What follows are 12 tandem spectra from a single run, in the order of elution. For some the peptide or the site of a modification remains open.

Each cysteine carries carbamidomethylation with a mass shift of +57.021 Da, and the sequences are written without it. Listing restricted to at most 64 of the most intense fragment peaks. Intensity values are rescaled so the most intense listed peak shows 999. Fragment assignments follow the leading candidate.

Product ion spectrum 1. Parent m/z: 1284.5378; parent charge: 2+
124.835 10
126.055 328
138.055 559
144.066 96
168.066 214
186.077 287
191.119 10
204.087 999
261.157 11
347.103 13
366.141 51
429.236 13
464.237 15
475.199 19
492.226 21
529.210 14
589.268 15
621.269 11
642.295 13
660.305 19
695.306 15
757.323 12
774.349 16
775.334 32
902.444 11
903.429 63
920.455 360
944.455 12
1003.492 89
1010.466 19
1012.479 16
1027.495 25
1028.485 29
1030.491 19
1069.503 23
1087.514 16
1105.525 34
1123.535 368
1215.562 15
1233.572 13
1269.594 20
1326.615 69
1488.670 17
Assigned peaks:
mz,ion
138.055,oxonium HexNAc fragment
144.066,oxonium HexNAc fragment
168.066,oxonium HexNAc-2H2O
186.077,oxonium HexNAc-H2O
204.087,oxonium HexNAc
261.157,y2
366.141,oxonium HexHexNAc
429.236,b4
475.199,y4-NH3
492.226,y4
589.268,b5
621.269,y5
642.295,b6-H2O
660.305,b6
757.323,b7-NH3
774.349,b7
920.455,Y0
1123.535,Y1
1269.594,Y1+Fuc
1326.615,Y2
1488.670,Y3
Ranked matches: {"LSVECAN(HexNAc5Hex3Fuc1)K": 0.90}
Source protein: Synaptophysin (Syp, Q62277)
Neutral mass: 2567.061 Da
Order not fixed by the main ion series: L1-V3

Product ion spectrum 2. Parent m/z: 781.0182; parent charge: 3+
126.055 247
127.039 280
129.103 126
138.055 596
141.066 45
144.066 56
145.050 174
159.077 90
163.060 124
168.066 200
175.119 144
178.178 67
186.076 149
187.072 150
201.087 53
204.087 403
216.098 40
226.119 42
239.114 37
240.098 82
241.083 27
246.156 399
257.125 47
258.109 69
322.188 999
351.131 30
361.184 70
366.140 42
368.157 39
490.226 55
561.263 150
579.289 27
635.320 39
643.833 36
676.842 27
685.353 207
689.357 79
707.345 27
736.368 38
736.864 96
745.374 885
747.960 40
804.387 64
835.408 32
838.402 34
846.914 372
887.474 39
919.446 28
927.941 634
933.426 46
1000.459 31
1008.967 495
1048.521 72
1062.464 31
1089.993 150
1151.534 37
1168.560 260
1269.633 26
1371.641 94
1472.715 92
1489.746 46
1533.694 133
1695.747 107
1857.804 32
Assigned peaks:
mz,ion
138.055,oxonium HexNAc fragment
144.066,oxonium HexNAc fragment
168.066,oxonium HexNAc-2H2O
175.119,y1
186.076,oxonium HexNAc-H2O
204.087,oxonium HexNAc
322.188,y2
366.140,oxonium HexHexNAc
643.833,Y0²⁺
745.374,Y1²⁺
846.914,Y2²⁺
887.474,y7
927.941,Y3²⁺
1008.967,Y4²⁺
1089.993,Y5²⁺
1489.746,Y1
Ranked matches: {"RN(HexNAc2Hex4)ESHLIDFR": 0.90}
Neutral mass: 2340.033 Da
Order not fixed by the main ion series: R1-E3, S4-D8

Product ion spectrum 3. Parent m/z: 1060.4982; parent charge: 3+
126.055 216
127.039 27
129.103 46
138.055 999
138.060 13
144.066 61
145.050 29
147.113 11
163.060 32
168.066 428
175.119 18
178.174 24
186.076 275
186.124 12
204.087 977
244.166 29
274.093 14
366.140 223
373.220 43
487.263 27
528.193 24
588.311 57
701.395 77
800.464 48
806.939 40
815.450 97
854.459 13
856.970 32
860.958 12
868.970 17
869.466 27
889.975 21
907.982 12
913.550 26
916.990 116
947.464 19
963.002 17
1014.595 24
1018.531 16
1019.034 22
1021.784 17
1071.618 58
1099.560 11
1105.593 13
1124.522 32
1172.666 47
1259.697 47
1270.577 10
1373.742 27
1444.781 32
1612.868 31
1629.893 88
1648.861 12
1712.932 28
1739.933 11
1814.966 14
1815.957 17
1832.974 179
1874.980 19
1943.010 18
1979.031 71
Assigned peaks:
mz,ion
138.055,oxonium HexNAc fragment
144.066,oxonium HexNAc fragment
168.066,oxonium HexNAc-2H2O
175.119,y1
186.076,oxonium HexNAc-H2O
186.124,b2
204.087,oxonium HexNAc
366.140,oxonium HexHexNAc
373.220,y3
487.263,y4
528.193,oxonium Hex2HexNAc
588.311,y5
701.395,y6
800.464,y7
815.450,Y0²⁺
913.550,y8
916.990,Y1²⁺
1014.595,y9
1018.531,Y2²⁺
1019.034,Y2²⁺ iso1
1071.618,y10
1099.560,Y3²⁺
1172.666,y11
1259.697,y12
1373.742,y13
1444.781,y14
1629.893,Y0
1832.974,Y1
1979.031,Y1+Fuc
Ranked matches: {"GKANSTGTLVITNPTR with an N-glycan of about 1550 Da, composition not settled": 0.90}
Neutral mass: 3178.473 Da

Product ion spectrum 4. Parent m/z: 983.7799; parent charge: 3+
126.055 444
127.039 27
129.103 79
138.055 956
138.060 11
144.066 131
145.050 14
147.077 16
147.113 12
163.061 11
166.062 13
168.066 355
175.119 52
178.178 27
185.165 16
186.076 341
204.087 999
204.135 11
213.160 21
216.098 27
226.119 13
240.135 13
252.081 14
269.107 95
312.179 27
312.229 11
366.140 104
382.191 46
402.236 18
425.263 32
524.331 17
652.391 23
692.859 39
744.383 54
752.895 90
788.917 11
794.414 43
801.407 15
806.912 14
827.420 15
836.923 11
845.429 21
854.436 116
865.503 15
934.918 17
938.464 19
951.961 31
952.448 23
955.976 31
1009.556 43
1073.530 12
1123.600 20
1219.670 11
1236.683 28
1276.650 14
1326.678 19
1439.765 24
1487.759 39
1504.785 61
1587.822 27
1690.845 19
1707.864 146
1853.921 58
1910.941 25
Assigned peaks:
mz,ion
138.055,oxonium HexNAc fragment
144.066,oxonium HexNAc fragment
168.066,oxonium HexNAc-2H2O
175.119,y1
185.165,internal-VL-CO
186.076,oxonium HexNAc-H2O
204.087,oxonium HexNAc
213.160,internal-VL
269.107,b2
312.179,y2
366.140,oxonium HexHexNAc
382.191,b3
425.263,y3
524.331,y4
652.391,y5
752.895,Y0²⁺
854.436,Y1²⁺
865.503,y7
955.976,Y2²⁺
1009.556,y9
1123.600,y10
1236.683,y11
1504.785,Y0
1707.864,Y1
1853.921,Y1+Fuc
1910.941,Y2
Ranked matches: {"MHIN(HexNAc4Hex3Fuc1)GSNVQVLHR": 0.90}
Neutral mass: 2948.318 Da
Order not fixed by the main ion series: M1-H2, G5-S6, N7-V8

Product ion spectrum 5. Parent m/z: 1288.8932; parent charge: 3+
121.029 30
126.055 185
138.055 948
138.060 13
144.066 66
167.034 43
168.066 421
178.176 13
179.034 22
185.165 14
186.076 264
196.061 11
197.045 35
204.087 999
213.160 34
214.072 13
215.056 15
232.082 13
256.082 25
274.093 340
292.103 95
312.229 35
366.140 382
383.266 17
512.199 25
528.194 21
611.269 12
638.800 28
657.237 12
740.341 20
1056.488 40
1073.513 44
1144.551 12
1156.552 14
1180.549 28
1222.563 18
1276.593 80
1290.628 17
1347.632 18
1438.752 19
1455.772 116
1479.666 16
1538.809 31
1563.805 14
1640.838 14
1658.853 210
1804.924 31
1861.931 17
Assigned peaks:
mz,ion
138.055,oxonium HexNAc fragment
144.066,oxonium HexNAc fragment
168.066,oxonium HexNAc-2H2O
185.165,a2
186.076,oxonium HexNAc-H2O
204.087,oxonium HexNAc
213.160,b2
274.093,oxonium NeuAc-H2O
292.103,oxonium NeuAc
312.229,b3
366.140,oxonium HexHexNAc
383.266,b4
512.199,oxonium HexHexNAcFuc
528.194,oxonium Hex2HexNAc
611.269,internal-PPSEEA
657.237,oxonium HexHexNAcNeuAc
1056.488,y10-NH3
1073.513,y10
1144.551,y11
1455.772,Y0
1658.853,Y1
1804.924,Y1+Fuc
1861.931,Y2
Ranked matches: {"VLVAPPSEEANTTK plus an N-glycan near 2409 Da; its composition is open": 0.90}
Neutral mass: 3863.658 Da

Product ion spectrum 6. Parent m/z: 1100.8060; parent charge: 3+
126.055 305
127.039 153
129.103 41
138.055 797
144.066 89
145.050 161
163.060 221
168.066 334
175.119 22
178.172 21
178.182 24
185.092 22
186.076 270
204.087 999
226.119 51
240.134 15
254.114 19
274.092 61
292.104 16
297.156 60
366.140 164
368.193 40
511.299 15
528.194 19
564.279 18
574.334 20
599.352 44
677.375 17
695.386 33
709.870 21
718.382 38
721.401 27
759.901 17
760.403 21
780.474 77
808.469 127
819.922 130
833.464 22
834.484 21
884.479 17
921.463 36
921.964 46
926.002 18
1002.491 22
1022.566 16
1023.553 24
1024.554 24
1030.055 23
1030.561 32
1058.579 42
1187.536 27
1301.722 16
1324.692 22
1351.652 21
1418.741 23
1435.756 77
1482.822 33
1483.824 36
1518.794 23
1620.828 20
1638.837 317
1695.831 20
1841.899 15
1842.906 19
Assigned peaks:
mz,ion
129.103,y1-H2O
138.055,oxonium HexNAc fragment
144.066,oxonium HexNAc fragment
168.066,oxonium HexNAc-2H2O
186.076,oxonium HexNAc-H2O
204.087,oxonium HexNAc
366.140,oxonium HexHexNAc
528.194,oxonium Hex2HexNAc
574.334,y5
718.382,Y0²⁺
721.401,y6
819.922,Y1²⁺
834.484,y7
921.463,Y2²⁺
921.964,Y2²⁺ iso1
1002.491,Y3²⁺
1022.566,y9
1435.756,Y0
1638.837,Y1
1841.899,Y2
1842.906,Y2 iso1
Ranked matches: {"GELNSTLFSSRPK carrying about 1865 Da of N-glycan of unsettled composition": 0.90}
Neutral mass: 3299.396 Da

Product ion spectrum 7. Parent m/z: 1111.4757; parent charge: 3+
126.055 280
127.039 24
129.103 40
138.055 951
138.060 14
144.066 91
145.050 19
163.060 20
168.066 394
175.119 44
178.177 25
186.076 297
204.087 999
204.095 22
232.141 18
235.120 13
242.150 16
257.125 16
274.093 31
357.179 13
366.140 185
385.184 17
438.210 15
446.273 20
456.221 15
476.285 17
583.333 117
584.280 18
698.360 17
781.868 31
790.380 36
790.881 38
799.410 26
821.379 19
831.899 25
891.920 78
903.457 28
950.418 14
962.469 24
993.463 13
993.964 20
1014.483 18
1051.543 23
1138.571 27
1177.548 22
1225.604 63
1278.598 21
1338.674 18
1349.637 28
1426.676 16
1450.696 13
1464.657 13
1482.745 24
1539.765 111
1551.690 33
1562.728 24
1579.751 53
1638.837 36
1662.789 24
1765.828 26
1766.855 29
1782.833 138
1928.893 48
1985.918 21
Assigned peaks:
mz,ion
138.055,oxonium HexNAc fragment
144.066,oxonium HexNAc fragment
168.066,oxonium HexNAc-2H2O
175.119,y1
186.076,oxonium HexNAc-H2O
204.087,oxonium HexNAc
232.141,y2
242.150,b2
357.179,b3
366.140,oxonium HexHexNAc
446.273,y4
583.333,y5
698.360,y6
790.380,Y0²⁺
790.881,Y0²⁺ iso1
799.410,y7
891.920,Y1²⁺
962.469,y8
993.463,Y2²⁺
993.964,Y2²⁺ iso1
1579.751,Y0
1782.833,Y1
1928.893,Y1+Fuc
1985.918,Y2
Ranked matches: {"IQDFNYTDHTLGR with an N-glycan of about 1753 Da, composition not settled": 0.90}
Neutral mass: 3331.405 Da

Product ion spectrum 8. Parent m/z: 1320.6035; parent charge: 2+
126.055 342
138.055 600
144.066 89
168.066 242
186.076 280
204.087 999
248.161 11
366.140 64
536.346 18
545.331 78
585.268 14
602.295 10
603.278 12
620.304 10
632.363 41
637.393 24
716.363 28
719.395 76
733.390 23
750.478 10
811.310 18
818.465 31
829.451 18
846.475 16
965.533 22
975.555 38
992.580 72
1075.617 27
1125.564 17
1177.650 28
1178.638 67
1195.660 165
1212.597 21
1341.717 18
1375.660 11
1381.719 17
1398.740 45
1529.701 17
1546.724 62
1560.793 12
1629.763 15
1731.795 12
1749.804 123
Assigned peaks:
mz,ion
138.055,oxonium HexNAc fragment
144.066,oxonium HexNAc fragment
168.066,oxonium HexNAc-2H2O
186.076,oxonium HexNAc-H2O
204.087,oxonium HexNAc
366.140,oxonium HexHexNAc
536.346,y4
602.295,b5-H2O
603.278,b5-NH3
620.304,b5
637.393,y5
716.363,b6-NH3
733.390,b6
750.478,y6
829.451,b7-NH3
846.475,b7
992.580,Y0
1195.660,Y1
1341.717,Y1+Fuc
1398.740,Y2
1560.793,Y3
Ranked matches: {"QN(HexNAc5Hex3Fuc1)ITYLLK": 0.90}
Neutral mass: 2639.192 Da
Order not fixed by the main ion series: Q1-N2

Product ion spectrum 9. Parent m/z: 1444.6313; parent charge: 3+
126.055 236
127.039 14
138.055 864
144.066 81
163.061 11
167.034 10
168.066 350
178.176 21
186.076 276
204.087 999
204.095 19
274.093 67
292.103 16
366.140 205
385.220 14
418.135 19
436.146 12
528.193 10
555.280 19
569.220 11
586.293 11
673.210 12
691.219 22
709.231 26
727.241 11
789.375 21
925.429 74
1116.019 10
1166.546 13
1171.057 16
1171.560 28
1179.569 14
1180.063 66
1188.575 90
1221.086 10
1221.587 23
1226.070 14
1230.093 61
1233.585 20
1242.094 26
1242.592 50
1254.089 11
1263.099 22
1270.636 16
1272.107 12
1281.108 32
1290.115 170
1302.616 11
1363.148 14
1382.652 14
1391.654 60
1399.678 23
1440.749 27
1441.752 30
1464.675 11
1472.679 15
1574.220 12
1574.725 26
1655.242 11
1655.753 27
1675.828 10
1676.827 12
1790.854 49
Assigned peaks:
mz,ion
138.055,oxonium HexNAc fragment
144.066,oxonium HexNAc fragment
168.066,oxonium HexNAc-2H2O
186.076,oxonium HexNAc-H2O
204.087,oxonium HexNAc
366.140,oxonium HexHexNAc
385.220,y3
528.193,oxonium Hex2HexNAc
555.280,b4
586.293,y5
925.429,b8
1171.560,b10
1270.636,b11
1290.115,Y1²⁺
1363.148,Y1+Fuc²⁺
1382.652,b12-NH3
1391.654,Y2²⁺
1399.678,b12
1464.675,Y2+Fuc²⁺
1472.679,Y3²⁺
1675.828,b14
1676.827,b14 iso1
1790.854,b15
Ranked matches: {"HNFRPGTDFVVEYIDSNHTK, glycosylated (about 1956 Da of glycan, composition uncertain)": 0.90}
Neutral mass: 4330.872 Da

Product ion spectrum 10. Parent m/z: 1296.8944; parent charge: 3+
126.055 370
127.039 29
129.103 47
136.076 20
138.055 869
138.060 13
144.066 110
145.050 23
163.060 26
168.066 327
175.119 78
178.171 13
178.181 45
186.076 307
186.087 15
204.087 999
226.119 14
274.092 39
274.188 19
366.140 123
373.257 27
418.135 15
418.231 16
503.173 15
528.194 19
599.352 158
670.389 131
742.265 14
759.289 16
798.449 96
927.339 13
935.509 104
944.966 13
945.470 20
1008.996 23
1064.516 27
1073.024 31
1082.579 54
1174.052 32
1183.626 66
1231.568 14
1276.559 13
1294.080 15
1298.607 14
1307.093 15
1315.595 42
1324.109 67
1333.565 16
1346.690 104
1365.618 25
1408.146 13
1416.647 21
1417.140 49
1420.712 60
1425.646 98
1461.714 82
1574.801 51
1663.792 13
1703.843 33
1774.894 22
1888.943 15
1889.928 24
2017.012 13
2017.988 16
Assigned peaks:
mz,ion
136.076,imm Y
138.055,oxonium HexNAc fragment
144.066,oxonium HexNAc fragment
168.066,oxonium HexNAc-2H2O
175.119,y1
186.076,oxonium HexNAc-H2O
186.087,b2
204.087,oxonium HexNAc
274.188,y2
366.140,oxonium HexHexNAc
373.257,y3
503.173,b5
528.194,oxonium Hex2HexNAc
599.352,y5
670.389,y6
742.265,b8-NH3
759.289,b8
798.449,y7
927.339,b10-NH3
935.509,y8
944.966,y16²⁺
945.470,y16²⁺ iso1
1008.996,y18²⁺
1064.516,y19-NH3²⁺
1073.024,y19²⁺
1082.579,y9
1174.052,y21²⁺
1183.626,y10
1231.568,y22²⁺
1324.109,Y0²⁺
1346.690,y11
1425.646,Y1²⁺
1461.714,y12
1574.801,y13
1703.843,y14
1774.894,y15
Ranked matches: {"ANDSDQGANAEIDYTFHQAPEVVR carrying about 1241 Da of N-glycan of unsettled composition": 0.90}
Neutral mass: 3887.661 Da

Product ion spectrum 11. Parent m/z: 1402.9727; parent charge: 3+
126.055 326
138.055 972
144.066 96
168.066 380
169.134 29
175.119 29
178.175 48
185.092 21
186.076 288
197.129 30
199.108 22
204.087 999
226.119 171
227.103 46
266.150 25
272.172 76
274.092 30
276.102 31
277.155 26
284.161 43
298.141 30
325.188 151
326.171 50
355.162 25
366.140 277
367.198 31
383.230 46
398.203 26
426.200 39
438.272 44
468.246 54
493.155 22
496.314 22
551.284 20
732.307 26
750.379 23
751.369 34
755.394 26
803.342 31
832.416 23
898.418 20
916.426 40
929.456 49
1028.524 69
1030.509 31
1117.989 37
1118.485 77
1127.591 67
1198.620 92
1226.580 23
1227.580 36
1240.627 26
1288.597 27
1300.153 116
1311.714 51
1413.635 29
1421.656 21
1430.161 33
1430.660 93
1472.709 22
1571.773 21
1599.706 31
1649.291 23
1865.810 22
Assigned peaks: nothing assigned
Ranked matches: not identified
Neutral mass: 4205.896 Da

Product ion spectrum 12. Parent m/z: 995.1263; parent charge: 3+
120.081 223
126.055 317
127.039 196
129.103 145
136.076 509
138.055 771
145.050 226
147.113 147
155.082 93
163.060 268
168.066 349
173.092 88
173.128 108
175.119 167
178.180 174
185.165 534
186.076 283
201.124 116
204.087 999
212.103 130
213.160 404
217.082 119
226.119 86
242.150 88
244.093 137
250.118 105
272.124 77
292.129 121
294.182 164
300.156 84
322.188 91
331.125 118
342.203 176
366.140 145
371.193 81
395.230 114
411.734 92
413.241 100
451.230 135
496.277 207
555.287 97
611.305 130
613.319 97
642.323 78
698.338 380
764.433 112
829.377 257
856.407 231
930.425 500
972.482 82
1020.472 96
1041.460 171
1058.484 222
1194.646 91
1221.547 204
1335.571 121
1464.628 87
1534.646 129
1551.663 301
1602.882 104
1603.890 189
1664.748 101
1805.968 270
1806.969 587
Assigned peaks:
mz,ion
120.081,imm F
138.055,oxonium HexNAc fragment
168.066,oxonium HexNAc-2H2O
175.119,y1
186.076,oxonium HexNAc-H2O
204.087,oxonium HexNAc
226.119,y3²⁺
272.124,b3
322.188,y2
342.203,internal-LVE
366.140,oxonium HexHexNAc
451.230,y3
764.433,y6
1602.882,Y0
1603.890,Y0 iso1
1805.968,Y1
1806.969,Y1 iso1
Ranked matches: {"VDGQLVN(HexNAc2Hex6)LTLVEFR via the M+2 peak": 0.90}
Source protein: Contactin-associated protein 1 (Cntnap1, O54991)
Neutral mass: 2982.357 Da (M+2 peak)
Order not fixed by the main ion series: V1-G3, Q4-L8, T9-V11

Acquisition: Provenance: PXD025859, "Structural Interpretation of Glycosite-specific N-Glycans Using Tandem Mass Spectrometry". Peptides were generated by digestion with trypsin. Instrument: Orbitrap Fusion Lumos (fragmentation by HCD).